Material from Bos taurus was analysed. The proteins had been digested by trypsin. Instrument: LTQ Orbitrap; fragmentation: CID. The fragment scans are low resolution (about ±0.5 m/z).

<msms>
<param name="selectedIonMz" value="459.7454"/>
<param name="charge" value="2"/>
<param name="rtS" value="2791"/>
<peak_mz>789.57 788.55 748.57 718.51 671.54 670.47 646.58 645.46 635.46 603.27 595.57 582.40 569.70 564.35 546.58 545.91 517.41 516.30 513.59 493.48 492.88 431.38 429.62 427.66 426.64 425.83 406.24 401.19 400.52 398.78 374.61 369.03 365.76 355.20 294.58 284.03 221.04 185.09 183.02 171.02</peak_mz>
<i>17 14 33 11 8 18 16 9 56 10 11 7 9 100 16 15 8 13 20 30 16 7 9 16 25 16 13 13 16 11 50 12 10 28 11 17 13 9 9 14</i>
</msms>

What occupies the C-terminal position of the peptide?
That is arginine (R).

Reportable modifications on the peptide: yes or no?
Yes, it carries carbamidomethylation on C7.

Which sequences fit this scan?
AVLAASC[Carbamidomethyl]AR
Confidence: very strong
Close rivals: n/a

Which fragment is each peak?
171.02 b2; 355.20 b4; 374.61 y7 2+; 406.24 y3; 493.48 y4; 564.35 y5; 635.46 y6; 748.57 y7